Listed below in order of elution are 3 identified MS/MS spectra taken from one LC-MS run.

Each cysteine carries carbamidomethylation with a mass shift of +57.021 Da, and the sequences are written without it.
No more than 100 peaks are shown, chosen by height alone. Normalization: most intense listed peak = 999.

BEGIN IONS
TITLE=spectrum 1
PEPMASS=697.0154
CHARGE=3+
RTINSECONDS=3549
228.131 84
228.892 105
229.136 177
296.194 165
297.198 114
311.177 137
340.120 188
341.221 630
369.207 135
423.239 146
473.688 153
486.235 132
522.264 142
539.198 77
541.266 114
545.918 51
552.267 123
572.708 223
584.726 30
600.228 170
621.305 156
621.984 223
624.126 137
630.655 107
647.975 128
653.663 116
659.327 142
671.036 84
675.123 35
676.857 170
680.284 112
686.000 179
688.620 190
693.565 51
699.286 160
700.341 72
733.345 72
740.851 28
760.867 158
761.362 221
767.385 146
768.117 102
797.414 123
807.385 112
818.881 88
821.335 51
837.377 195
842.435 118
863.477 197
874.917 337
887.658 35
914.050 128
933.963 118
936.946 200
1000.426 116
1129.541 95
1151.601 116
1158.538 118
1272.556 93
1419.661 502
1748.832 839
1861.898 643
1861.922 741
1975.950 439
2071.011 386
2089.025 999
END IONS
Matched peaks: 228.131 [b2], 341.221 [b3], 423.239 [y3], 621.305 [y16+++], 659.327 [y17+++], 760.867 [y13++], 767.385 [b14-H2O++], 874.917 [y15++], 1000.426 [y8], 1419.661 [y12], 1748.832 [y15], 1861.898 [y16], 1975.950 [y17], 2089.025 [p]
Sequence: INILDTPGHKDFAEDTFR 0.90

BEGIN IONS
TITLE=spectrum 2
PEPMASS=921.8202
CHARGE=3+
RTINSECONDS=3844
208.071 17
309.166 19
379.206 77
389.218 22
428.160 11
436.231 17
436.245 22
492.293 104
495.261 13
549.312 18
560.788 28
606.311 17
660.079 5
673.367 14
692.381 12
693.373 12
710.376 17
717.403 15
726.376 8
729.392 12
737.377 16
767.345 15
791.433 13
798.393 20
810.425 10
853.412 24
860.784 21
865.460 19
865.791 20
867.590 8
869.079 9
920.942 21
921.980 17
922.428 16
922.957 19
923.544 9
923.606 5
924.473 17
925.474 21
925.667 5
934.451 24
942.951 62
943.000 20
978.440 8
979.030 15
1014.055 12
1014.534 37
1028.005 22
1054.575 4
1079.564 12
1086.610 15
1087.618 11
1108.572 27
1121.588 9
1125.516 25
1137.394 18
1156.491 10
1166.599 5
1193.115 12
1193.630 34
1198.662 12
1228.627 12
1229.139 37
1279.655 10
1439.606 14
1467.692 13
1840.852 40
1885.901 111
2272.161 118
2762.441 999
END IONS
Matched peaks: 379.206 [b4], 492.293 [b5], 495.261 [b11-H2O++], 549.312 [b6], 737.377 [b8], 791.433 [y8], 943.000 [y17++], 1014.055 [y19++], 1079.564 [b21++], 1193.115 [y23++], 1228.627 [y24++], 2272.161 [y22]
Sequence: GIHAIGGMAAQIPIRNNEEANAVAFAK 0.90

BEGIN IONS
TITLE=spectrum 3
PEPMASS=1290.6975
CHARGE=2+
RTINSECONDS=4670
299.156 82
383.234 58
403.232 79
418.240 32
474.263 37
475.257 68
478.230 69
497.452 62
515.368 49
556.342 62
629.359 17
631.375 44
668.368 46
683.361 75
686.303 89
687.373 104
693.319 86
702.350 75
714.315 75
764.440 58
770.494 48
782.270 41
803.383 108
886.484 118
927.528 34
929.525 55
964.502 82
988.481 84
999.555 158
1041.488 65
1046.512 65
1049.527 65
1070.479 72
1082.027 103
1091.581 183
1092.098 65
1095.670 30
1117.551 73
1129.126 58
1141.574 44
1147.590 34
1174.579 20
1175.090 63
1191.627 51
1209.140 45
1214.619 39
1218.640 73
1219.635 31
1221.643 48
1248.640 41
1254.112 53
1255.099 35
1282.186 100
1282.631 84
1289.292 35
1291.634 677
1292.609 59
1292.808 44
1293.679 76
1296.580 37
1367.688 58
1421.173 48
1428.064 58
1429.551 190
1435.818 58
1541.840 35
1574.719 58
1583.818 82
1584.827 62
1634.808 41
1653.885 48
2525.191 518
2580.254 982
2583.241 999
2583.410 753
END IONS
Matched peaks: 383.234 [b4-H2O], 403.232 [y4], 474.263 [y5], 668.368 [b7-NH3], 687.373 [y7], 886.484 [y10], 927.528 [b9], 1046.512 [y11], 1282.186 [p-NH3++], 1435.818 [b14], 1653.885 [y17]
Sequence: VTTVNIGLEAPVQIVCGAANVAAGQK 0.90

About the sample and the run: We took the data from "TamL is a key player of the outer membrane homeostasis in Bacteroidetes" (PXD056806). Organism(s): Flavobacterium johnsoniae. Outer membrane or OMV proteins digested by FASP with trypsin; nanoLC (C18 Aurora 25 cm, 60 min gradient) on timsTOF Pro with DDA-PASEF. Recorded for this sample: medium: CYE medium. Protease: trypsin. The mass spectrometer was timsTOF Pro.